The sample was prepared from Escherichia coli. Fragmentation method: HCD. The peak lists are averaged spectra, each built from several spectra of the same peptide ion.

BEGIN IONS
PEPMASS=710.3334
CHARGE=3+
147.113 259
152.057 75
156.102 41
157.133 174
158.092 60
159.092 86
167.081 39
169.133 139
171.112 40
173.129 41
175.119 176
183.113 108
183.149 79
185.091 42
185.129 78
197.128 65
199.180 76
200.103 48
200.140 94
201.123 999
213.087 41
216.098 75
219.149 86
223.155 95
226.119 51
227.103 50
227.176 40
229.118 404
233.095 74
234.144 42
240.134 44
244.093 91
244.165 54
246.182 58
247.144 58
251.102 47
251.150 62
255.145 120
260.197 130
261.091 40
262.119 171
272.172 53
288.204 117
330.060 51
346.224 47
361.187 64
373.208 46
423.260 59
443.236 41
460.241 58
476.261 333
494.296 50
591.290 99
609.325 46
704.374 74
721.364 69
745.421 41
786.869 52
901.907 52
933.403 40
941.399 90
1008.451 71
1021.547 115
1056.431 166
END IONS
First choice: DLVFNINEKN[Deamidated]GC[Carbamidomethyl]DDAYLK (confidence 90%)
Chemical formula: C92H141N23O33S
Theoretical neutral mass: 2127.9783 Da
Cleavages seen: 8 of 17
Residues the ladder does not order: D1-L2, V3-K9, G11-D13
Labelled peaks:
147.113: y(1)
201.123: a(2)
229.118: b(2)
260.197: y(2)
361.187: int(VFN)
423.260: y(3)
494.296: y(4)
609.325: y(5)
941.399: y(8)
1056.431: y(9)